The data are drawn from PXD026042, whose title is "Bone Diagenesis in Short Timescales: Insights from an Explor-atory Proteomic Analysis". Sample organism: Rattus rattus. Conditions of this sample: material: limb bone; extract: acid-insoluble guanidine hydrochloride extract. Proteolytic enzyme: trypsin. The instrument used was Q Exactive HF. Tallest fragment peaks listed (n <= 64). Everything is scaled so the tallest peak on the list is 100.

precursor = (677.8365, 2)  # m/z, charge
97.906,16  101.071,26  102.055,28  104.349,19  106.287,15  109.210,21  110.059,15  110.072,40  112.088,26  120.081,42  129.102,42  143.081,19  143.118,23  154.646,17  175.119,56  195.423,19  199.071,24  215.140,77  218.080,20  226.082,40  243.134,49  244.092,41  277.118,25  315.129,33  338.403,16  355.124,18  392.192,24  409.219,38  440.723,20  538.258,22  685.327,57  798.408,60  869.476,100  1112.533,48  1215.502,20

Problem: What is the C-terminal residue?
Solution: Arginine, R.

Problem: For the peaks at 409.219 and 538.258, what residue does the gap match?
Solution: Observed 129.039, residue mass 129.043, matched to glutamate (E).

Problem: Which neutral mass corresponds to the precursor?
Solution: 1353.658 Da, where the mass equals 2 times (m/z − 1.00728).

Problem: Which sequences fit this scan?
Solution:
1) LENEALFEYAR: 0.99

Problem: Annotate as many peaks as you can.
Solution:
E immonium	102.06
R-NH3 immonium	112.09
F immonium	120.08
y1	175.12
a2	215.14
EN-H2O internal	226.08
b2	243.13
EN internal	244.09
FE internal	277.12
NEA internal	315.13
y3-NH3	392.19
y3	409.22
y4	538.26
y5	685.33
y6	798.41
y9	1112.53

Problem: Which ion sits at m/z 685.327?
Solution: Assignment for m/z 685.327: y5, i.e. the last 5 residues (FEYAR), charge 1+.

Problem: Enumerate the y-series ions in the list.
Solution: y1, y3, y4, y5, y6 and y9.

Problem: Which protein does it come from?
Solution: Ribosomal RNA-processing protein 42 (Exosc7, A0ABK0M8G9, Rattus norvegicus), residues 351 to 361 (other genes whose proteins hold it: 1).